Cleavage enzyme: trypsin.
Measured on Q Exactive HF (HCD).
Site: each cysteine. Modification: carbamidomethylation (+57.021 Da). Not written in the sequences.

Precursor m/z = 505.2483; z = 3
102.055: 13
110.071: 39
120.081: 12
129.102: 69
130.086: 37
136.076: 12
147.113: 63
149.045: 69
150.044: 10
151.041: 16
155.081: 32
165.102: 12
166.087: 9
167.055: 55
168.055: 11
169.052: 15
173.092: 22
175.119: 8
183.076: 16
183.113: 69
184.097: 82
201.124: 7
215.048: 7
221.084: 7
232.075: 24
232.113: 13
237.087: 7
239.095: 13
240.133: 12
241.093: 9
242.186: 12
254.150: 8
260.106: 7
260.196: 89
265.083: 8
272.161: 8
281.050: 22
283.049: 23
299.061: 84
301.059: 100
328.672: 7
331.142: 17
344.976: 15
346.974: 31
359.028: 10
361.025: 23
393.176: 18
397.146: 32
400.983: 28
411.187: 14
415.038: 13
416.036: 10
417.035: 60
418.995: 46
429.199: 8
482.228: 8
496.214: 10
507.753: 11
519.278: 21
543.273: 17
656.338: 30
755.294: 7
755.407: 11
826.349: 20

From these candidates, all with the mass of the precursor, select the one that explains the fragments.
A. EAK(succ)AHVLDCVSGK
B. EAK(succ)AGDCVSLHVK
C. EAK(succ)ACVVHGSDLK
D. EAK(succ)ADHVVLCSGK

C
Matched b and y fragment ions: 4 for A, 4 for B, 9 for C and 4 for D.

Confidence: almost certain, 99%
Assignments:
102.055	a1
110.071	immonium H
129.102	y1-H2O
130.086	y1-NH3
147.113	y1
173.092	a2
183.076	b2-H2O
242.186	y2-H2O
260.196	y2
328.672	y6^2+
331.142	internal-ACV
397.146	internal-HGSD
411.187	b3-H2O
429.199	b3
482.228	b4-H2O
507.753	y9^2+
519.278	y5
543.273	y10^2+
656.338	y6
755.407	y7